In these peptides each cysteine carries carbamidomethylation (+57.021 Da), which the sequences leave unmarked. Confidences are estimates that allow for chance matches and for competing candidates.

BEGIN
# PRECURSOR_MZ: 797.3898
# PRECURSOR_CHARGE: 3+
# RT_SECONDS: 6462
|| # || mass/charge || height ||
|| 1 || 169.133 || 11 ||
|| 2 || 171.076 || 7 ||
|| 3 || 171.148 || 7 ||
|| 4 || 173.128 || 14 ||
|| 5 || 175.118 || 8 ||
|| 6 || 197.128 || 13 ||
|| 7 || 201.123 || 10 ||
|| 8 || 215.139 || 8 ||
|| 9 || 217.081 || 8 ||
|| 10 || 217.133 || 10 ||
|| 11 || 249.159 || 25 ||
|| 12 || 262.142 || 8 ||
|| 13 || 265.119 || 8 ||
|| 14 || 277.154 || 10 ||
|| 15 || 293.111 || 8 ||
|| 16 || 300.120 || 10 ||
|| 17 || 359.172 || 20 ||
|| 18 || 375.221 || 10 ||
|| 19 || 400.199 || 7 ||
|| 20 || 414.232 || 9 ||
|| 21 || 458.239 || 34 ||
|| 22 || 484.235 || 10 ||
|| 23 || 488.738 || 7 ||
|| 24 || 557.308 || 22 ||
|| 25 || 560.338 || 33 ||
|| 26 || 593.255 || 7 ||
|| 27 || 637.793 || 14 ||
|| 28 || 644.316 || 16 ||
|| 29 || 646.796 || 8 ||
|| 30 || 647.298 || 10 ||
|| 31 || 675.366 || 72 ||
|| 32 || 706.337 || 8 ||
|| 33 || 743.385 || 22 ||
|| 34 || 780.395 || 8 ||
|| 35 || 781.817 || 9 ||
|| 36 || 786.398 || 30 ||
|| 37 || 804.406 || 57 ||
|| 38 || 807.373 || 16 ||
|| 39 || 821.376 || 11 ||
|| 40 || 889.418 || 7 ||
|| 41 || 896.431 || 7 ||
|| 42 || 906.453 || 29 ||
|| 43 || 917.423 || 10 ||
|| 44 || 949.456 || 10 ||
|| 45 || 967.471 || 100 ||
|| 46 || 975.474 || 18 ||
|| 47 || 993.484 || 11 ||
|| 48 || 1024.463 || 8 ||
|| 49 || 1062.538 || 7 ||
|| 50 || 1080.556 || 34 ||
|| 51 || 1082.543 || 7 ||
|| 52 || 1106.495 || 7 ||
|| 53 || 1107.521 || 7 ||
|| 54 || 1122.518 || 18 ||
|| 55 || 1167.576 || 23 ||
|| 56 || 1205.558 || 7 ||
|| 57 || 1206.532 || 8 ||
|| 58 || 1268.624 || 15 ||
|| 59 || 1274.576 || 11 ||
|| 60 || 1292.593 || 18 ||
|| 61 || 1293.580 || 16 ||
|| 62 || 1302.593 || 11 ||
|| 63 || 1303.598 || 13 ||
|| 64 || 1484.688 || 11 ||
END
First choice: VPFNVWYSETSLYEN(+0.98)GKIDK (about even, 55%)
Neutral mass: 2389.148 Da
Ions assigned: 262.142 (y2), 375.221 (y3), 560.338 (y5), 675.366 (y6), 804.406 (y7), 967.471 (y8), 484.235 (y8 2+), 1080.556 (y9), 1167.576 (y10), 1268.624 (y11), 1484.688 (y13), 917.423 (y15 2+), 197.128 (b2), 458.239 (b4), 557.308 (b5), 743.385 (b6), 906.453 (b7), 993.484 (b8), 1122.518 (b9), 786.398 (y7-H2O), 949.456 (y8-H2O), 1062.538 (y9-H2O), 889.418 (b7-NH3), 975.474 (b8-H2O), 1205.558 (b10-H2O), 1206.532 (b10-NH3), 1292.593 (b11-H2O), 1293.580 (b11-NH3), 169.133 (a2), 173.128 (SL-CO internal), 201.123 (SL internal), 217.081 (SE internal), 249.159 (LY-CO internal), 265.119 (YE-CO internal), 277.154 (LY internal), 293.111 (YE internal), 359.172 (PFN internal), 400.199 (NVW internal), 414.232 (N(+0.98)GKI internal), 644.316 (PFNVW internal)

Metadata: Taxon: Bacillus atrophaeus ATCC 9372. The sample: strain: ATCC 9372; material: spores; extract: SDS-PAGE single band, trypsin digest. Proteolysis: trypsin. Acquisition instrument: Q Exactive HF.